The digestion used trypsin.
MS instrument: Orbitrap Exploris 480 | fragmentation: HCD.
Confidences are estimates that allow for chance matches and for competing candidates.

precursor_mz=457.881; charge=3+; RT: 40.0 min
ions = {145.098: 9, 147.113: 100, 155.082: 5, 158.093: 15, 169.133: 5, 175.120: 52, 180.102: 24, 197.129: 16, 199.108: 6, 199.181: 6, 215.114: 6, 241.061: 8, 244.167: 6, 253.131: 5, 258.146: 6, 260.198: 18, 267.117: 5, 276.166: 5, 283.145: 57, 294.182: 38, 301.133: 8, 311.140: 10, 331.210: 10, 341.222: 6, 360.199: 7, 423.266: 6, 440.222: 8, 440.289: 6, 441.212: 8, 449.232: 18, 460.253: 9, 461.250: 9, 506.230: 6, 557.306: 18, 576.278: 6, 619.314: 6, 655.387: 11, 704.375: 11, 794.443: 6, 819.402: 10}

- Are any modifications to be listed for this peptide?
  Negative.

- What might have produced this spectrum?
    ATENHDFPEGVR (99%)

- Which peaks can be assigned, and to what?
  a2: 145.10
b2-H2O: 155.08
y1-NH3: 158.09
y1: 175.12
y3: 331.21
y4: 460.25
y5: 557.31
y6: 704.38
y7: 819.40

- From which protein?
  3-hydroxyisobutyryl-CoA hydrolase, mitochondrial (A0A8R2QV38), residues 310 to 321.

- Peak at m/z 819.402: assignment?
  m/z 819.402 is due to y7, that is, the last 7 residues (DFPEGVR), charge 1+.